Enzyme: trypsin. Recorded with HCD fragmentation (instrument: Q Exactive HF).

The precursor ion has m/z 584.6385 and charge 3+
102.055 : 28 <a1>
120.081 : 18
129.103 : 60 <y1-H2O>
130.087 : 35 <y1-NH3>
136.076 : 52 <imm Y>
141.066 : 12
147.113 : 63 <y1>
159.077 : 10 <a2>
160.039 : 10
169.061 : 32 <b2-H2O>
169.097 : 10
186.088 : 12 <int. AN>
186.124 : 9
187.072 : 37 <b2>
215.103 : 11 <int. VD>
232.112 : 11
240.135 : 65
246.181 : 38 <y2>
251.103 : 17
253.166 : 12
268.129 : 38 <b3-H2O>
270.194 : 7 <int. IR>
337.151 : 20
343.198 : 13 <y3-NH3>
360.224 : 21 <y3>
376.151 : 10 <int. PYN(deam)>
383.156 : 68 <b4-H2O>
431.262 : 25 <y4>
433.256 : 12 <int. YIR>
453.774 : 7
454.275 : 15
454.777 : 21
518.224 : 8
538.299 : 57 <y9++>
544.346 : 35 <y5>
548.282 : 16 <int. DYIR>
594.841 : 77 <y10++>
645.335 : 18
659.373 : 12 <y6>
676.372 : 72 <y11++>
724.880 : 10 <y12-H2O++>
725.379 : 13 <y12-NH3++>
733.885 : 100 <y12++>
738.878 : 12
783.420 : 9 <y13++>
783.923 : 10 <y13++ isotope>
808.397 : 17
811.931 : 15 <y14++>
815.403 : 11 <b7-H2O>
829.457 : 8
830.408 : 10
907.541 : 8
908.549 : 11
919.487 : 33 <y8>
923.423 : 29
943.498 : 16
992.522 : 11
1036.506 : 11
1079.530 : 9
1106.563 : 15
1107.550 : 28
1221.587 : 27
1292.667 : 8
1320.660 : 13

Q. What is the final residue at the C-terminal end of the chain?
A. Residue: lysine (K).

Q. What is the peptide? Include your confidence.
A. EGVDYIRPYN(deam)IANVK
Confidence: very high
Also possible: none

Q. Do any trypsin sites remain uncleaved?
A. None.

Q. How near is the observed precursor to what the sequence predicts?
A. The error is +2.7 ppm relative to the theoretical m/z of 584.6369.

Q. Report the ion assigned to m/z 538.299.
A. What appears at m/z 538.299 is y9++, namely the last 9 residues (RPYNIANVK), charge 2+.